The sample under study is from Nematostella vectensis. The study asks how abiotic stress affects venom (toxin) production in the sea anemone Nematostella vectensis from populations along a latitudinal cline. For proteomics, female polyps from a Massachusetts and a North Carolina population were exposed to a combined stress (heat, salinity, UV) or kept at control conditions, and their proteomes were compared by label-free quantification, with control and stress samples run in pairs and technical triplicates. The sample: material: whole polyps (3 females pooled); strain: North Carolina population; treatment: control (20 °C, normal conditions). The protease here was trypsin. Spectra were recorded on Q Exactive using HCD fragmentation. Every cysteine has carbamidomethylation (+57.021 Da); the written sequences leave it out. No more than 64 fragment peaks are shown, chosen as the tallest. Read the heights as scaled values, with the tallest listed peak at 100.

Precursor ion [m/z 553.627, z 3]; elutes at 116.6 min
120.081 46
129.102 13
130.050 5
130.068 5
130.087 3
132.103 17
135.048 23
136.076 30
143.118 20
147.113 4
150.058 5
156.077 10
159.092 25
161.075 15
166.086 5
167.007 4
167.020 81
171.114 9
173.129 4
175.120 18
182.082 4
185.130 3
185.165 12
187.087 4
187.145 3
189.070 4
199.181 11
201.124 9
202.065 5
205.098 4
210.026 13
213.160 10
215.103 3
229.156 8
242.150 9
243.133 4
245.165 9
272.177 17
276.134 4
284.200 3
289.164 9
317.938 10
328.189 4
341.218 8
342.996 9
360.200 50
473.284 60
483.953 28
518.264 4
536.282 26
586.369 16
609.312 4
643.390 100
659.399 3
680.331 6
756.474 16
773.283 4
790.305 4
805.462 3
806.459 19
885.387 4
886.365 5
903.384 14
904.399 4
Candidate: GMGTNEAELIGILANR 99%
Modified residues: none
Formula: C69H119N21O24S
Calculated mass: 1657.8458 Da
Explained intensity: 36%
Bond coverage: 9 of 15
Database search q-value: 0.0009
Precursor neutral mass: 1657.859 Da
Order taken from the database: G1-M2, G3-E8
Fragment matches: 161.075 [a2] | 175.120 [y1] | 189.070 [b2] | 284.200 [internal LIG] | 289.164 [y2] | 360.200 [y3] | 473.284 [y4] | 586.369 [y5] | 643.390 [y6] | 756.474 [y7] | 773.283 [b8-NH3] | 790.305 [b8] | 885.387 [b9-H2O] | 886.365 [b9-NH3] | 903.384 [b9]